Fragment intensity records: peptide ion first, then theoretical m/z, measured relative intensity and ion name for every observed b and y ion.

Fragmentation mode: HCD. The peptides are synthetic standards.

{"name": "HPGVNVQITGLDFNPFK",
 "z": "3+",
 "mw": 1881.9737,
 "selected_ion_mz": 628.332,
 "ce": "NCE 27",
 "peak_mz": [147.113,235.119,253.130,294.181,302.664,366.693,391.234,423.235,440.732,473.759,502.270,505.252,519.766,576.308,604.320,616.325,652.345,732.379,767.372,845.463,873.465,880.456,937.478,946.510,1003.532,1038.526,1151.609,1279.668],
 "rel": [600,1500,400,300,3000,3501,2700,900,400,2100,400,5601,1300,600,3799,400,2400,10000,5098,3201,200,2600,9102,500,1400,8501,3000,200],
 "label": ["y1","b2","b5(2+)","y2","b6(2+)","b7(2+)","y3","b8(2+)","y7(2+)","b9(2+)","b10(2+)","b5","y9(2+)","y10(2+)","b6","b12(2+)","y5","b7","y6","b8","y16(2+)","y7","y8","b9","b10","y9","y10","y11"]}

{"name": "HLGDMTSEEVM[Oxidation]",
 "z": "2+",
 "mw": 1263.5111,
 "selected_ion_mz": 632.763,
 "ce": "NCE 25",
 "peak_mz": [166.053,251.150,265.122,394.164,423.199,436.184,500.706,523.207,550.240,554.239,610.239,655.287,742.319,871.361,1000.404,1099.472],
 "rel": [10000,400,4099,300,300,300,1100,100,300,400,200,1000,700,1600,5698,5801],
 "label": ["y1","b2","y2","y3","b4","b8(2+)","b9(2+)","y4","b10(2+)","b5","y5","b6","b7","b8","b9","b10"]}

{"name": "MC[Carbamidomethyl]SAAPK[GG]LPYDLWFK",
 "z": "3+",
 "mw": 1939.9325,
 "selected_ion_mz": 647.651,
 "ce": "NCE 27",
 "peak_mz": [147.113,292.078,294.181,379.110,430.691,450.148,480.261,484.747,487.233,521.185,541.289,593.345,618.237,662.358,708.372,710.885,746.403,781.922,825.438,860.375,871.435,905.453,968.488,973.459,1081.572,1323.710,1420.762],
 "rel": [300,2100,500,500,300,600,500,4700,200,2300,400,500,200,100,700,6699,1400,100,700,700,900,500,10000,700,1500,100,500],
 "label": ["y1","b2","y2","b3","b7(2+)","b4","y3","y7(2+)","b8(2+)","b5","y8(2+)","y4","b6","y9(2+)","y5","y10(2+)","y11(2+)","y12(2+)","y13(2+)","b7","y6","y14(2+)","y7","b8","y8","y9","y10"]}

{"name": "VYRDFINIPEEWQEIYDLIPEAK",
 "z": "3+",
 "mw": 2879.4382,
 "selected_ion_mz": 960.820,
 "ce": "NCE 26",
 "peak_mz": [147.113,218.150,347.193,419.240,444.245,454.735,511.277,534.267,557.329,670.413,681.336,688.846,781.886,785.440,794.420,845.915,908.462,910.436,930.457,948.504,966.978,1021.547,1061.588,1106.023,1162.565,1190.630,1219.107,1247.642,1318.689,1376.684,1504.768,1562.764,1633.811,1690.822,1859.906],
 "rel": [300,1300,200,100,10000,300,100,200,1000,600,300,100,200,1000,1000,400,2200,900,1100,2600,300,6099,1200,400,500,1200,100,500,600,1000,200,400,100,100,300],
 "label": ["y1","y2","y3","b3","y4","b7(2+)","b8(2+)","b4","y5","y6","b5","b11(2+)","b12(2+)","y7","b6","b13(2+)","b7","b14(2+)","y15(2+)","y8","b15(2+)","b8","y9","b17(2+)","b18(2+)","y10","b19(2+)","b10","y11","b11","y12","b12","y13","b13","y15"]}

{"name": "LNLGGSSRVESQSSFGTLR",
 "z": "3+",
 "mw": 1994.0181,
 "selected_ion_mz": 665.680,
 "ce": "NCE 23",
 "peak_mz": [228.134,341.218,446.272,593.341,658.334,680.373,727.373,767.405,770.889,799.400,827.911,884.453,941.474],
 "rel": [5454,1515,606,606,606,606,909,909,606,2727,10000,8184,1818],
 "label": ["b2","b3","y4","y5","b13(2+)","y6","y13(2+)","y7","y14(2+)","y15(2+)","y16(2+)","y17(2+)","y18(2+)"]}

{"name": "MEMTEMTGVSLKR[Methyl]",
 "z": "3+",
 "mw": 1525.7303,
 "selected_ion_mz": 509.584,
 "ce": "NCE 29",
 "peak_mz": [189.135,259.176,261.090,317.230,337.221,387.745,392.131,430.314,453.265,493.179,517.346,517.787,568.311,616.414,622.221,633.831,673.436,698.352,774.483,905.524,1034.566,1135.614],
 "rel": [1801,500,6602,500,200,1100,700,300,2300,300,3799,2400,6699,1100,200,10000,4900,4700,5298,3101,1600,800],
 "label": ["y1","y4(2+)","b2","y2","y6(2+)","y7(2+)","b3","y3","y8(2+)","b4","y4","y9(2+)","y10(2+)","y5","b5","y11(2+)","y6","y12(2+)","y7","y8","y9","y10"]}

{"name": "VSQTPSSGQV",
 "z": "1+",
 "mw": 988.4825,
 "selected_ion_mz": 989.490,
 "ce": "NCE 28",
 "peak_mz": [246.145,315.166,390.198,416.214,477.230,513.267,574.283,600.299,675.331,687.331,744.352,803.389,872.411,890.421],
 "rel": [100,100,200,800,200,100,10000,200,1700,300,300,300,800,200],
 "label": ["y2","b3","y4","b4","y5","b5","y6","b6","y7","b7","b8","y8","b9","y9"]}

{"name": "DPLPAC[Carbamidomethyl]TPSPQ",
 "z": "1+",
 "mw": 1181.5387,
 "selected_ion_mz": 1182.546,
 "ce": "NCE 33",
 "peak_mz": [147.076,213.087,244.129,326.171,331.161,423.224,428.214,494.261,529.262,654.292,689.292,755.339,857.382,939.424,970.466],
 "rel": [300,700,10000,1600,1100,900,5801,1200,1700,700,300,1600,2900,300,300],
 "label": ["y1","b2","y2","b3","y3","b4","y4","b5","y5","b6","y6","b7","y8","b9","y9"]}

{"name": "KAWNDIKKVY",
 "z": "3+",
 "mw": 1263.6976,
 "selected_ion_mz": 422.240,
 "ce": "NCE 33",
 "peak_mz": [182.081,200.139,269.173,281.150,325.715,383.229,386.219,409.245,440.250,492.785,500.262,533.290,537.340,542.319,568.809,615.289,650.424,728.373,765.451,856.468,879.493],
 "rel": [8423,1053,526,1580,8248,351,702,4212,1229,877,526,2457,10000,702,3860,6320,1229,702,877,2106,2808],
 "label": ["y1","b2","y4(2+)","y2","y5(2+)","y6(2+)","b3","y3","y7(2+)","b8(2+)","b4","y8(2+)","y4","b9(2+)","y9(2+)","b5","y5","b6","y6","b7","y7"]}

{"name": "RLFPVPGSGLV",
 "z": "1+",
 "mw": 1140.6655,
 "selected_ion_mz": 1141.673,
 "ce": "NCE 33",
 "peak_mz": [270.192,417.261,529.298,613.382,628.366,725.419,767.456,854.488,872.488,911.510,1024.594],
 "rel": [400,1500,10000,1600,400,1100,600,600,1100,400,1100],
 "label": ["b2","b3","y6","b5","y7","y8","b7","b8","y9","b9","b10"]}

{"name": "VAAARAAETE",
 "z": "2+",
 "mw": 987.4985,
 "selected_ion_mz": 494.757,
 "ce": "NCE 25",
 "peak_mz": [148.060,171.113,242.150,249.108,313.187,370.706,378.151,409.704,421.230,445.222,449.188,469.288,520.225,540.325,611.362,676.326,740.405,747.363,818.400,841.453,889.437],
 "rel": [3601,6201,1000,5898,200,700,500,600,1500,400,100,600,200,500,2000,800,6802,1700,10000,3000,3601],
 "label": ["y1","b2","b3","y2","b4","b8(2+)","y3","y8(2+)","b9(2+)","y9(2+)","y4","b5","y5","b6","b7","y6","b8","y7","y8","b9","y9"]}

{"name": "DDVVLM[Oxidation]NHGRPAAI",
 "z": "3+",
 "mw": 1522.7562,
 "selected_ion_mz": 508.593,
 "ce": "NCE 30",
 "peak_mz": [132.102,203.139,231.061,330.130,361.209,371.229,418.230,429.198,491.748,527.330,548.290,584.352,597.824,647.358,704.872,721.410,835.453,982.489,1095.573],
 "rel": [300,100,3401,1500,100,600,400,200,2400,200,7900,1400,10000,4700,400,700,900,300,100],
 "label": ["y1","y2","b2","b3","y7(2+)","y4","y8(2+)","b4","y9(2+)","y5","y10(2+)","y6","y11(2+)","y12(2+)","y13(2+)","y7","y8","y9","y10"]}

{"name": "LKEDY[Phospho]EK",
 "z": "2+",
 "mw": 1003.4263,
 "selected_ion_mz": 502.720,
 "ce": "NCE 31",
 "peak_mz": [147.113,242.186,276.155,371.229,446.178,486.256,519.185,634.212,729.286,763.255,858.328,891.350],
 "rel": [1200,2300,200,600,10000,600,1899,2600,200,7598,800,2000],
 "label": ["y1","b2","y2","b3","y6(2+)","b4","y3","y4","b5","y5","b6","y6"]}

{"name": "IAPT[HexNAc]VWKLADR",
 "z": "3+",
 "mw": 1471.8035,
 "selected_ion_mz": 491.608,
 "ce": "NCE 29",
 "peak_mz": [175.119,181.095,185.128,290.146,361.183,394.724,444.259,474.267,500.279,602.362,644.848,680.367,788.441,887.510,999.551],
 "rel": [3301,1200,10000,400,1700,700,2100,3501,1100,3799,2500,600,6499,2600,100],
 "label": ["y1","y3(2+)","b2","y2","y3","y6(2+)","y7(2+)","y4","b7(2+)","y5","y9(2+)","y10(2+)","y6","y7","b7"]}